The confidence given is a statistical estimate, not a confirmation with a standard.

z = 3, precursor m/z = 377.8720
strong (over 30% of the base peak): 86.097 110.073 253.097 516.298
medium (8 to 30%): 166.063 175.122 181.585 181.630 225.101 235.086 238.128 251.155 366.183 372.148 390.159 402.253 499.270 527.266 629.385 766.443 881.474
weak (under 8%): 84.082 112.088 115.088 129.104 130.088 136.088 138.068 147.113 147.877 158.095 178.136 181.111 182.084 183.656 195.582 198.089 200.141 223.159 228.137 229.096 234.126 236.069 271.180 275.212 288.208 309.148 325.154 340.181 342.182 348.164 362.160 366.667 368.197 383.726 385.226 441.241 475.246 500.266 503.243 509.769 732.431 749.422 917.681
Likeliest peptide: IHDHINNLR, probability 99%
Modified residues: none | Monoisotopic mass: 1130.5945 Da | Share of listed intensity explained: 73% | Cleavages seen: 8 of 8 | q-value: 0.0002 | Measured neutral mass: 1130.594 Da | Order not shown by the fragments: none
Fragment annotation: 86.097 L/I immonium; 110.073 H immonium; 112.088 R-NH3 immonium; 158.095 y1-NH3; 175.122 y1; 223.159 a2; 225.101 internal HD-CO; 228.137 internal IN; 229.096 internal NN; 251.155 b2; 253.097 internal HD; 271.180 y2-NH3; 288.208 y2; 340.181 y8 3+; 342.182 internal INN; 366.183 b3; 383.726 y6 2+; 385.226 y3-NH3; 390.159 internal HDH; 402.253 y3; 441.241 y7 2+; 475.246 a4; 499.270 y4-NH3; 503.243 b4; 509.769 y8 2+; 516.298 y4; 629.385 y5; 749.422 y6-NH3; 766.443 y6; 881.474 y7

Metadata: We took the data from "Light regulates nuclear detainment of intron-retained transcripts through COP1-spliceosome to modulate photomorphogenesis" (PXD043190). The biological material was derived from Arabidopsis thaliana. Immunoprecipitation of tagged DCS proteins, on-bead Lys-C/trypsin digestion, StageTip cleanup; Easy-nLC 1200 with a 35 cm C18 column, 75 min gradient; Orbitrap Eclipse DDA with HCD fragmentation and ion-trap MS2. Sample conditions: genotype: DCS3 overexpression (HA tag); treatment: immunoprecipitation bait DCS3 (HA tag). Enzyme used for proteolysis: trypsin. The fragments were produced by HCD.